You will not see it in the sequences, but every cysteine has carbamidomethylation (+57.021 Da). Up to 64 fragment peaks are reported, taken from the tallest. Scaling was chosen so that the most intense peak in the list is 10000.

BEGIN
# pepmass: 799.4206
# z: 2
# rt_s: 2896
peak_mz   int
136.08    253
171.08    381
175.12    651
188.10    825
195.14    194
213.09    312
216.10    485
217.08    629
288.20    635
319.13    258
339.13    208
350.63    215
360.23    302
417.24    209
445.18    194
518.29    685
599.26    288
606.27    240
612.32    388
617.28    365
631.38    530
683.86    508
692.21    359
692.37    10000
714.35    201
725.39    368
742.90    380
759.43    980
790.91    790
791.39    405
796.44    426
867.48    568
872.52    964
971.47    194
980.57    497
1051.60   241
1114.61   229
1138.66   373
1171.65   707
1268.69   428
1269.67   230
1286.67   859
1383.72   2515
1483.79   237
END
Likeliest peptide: NTPNGNQLQITEIR
Confidence: 0.99
Alternative assignments: -
Chemical formula: C66H112N22O24; Matched intensity: 26%; Cleavages seen: 11 of 13; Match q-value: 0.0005; From protein: SspA (sspA, C5H8J4); Neutral mass: 1596.827 Da; Specificity: one end was not made by the enzyme; Order taken from the database: P3-N4, N6-Q7
Matched peaks:
y1	175.12
a2	188.10
b2	216.10
y2	288.20
y3	417.24
y4	518.29
y5	631.38
y6	759.43
parent-NH3++	790.91
y7	872.52
y9	1114.61
y10	1171.65
y13	1483.79

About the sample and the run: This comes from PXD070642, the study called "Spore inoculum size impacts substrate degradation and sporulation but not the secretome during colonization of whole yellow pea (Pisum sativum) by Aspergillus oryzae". The study covers Lathyrus oleraceus and Aspergillus oryzae RIB40. Experimental condition: material: aqueous extract of colonized pea; time: 7 days; medium: whole yellow pea (solid-state fermentation). The proteins were cleaved with trypsin. For these measurements the instrument was Orbitrap Exploris 480.